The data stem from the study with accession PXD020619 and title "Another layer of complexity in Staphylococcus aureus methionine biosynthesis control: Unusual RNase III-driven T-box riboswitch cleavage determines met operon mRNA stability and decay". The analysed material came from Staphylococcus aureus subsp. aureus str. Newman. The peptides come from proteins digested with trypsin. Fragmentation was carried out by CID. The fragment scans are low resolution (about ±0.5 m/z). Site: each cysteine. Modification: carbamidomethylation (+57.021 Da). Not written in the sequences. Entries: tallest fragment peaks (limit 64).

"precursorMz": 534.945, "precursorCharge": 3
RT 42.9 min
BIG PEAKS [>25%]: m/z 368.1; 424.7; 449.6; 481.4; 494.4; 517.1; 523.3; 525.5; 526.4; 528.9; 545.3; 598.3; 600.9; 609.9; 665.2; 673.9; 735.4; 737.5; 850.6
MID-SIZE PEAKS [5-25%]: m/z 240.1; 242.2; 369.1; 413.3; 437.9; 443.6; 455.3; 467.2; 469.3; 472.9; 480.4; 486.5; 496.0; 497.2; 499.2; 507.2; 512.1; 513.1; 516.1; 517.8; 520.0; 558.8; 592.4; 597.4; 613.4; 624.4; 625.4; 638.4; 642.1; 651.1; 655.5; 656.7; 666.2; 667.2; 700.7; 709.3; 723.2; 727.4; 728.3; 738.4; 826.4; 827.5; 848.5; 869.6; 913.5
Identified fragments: y4 469.3, y5 598.3, y6 735.4, y6^2+ 368.1, y7 848.5, y7^2+ 424.7, y8^2+ 481.4, y9^2+ 545.3, y10^2+ 609.9, y11^2+ 673.9, b5 642.1, b4-17 497.2, b5-18 624.4, b8-18^2+ 494.4, b2-17 or y6-18^3+ 240.1, b5-18 13C 625.4
Peptide call: QQQEQIIHEANVR[+10.0083] (0.99)
Explained intensity: 39%; Backbone bonds with an ion: 8 of 12; Protein match: ATP synthase subunit b (atpF, A6QIV1); Protein's organism: Staphylococcus aureus; Residues whose order the peaks leave open: A10-R13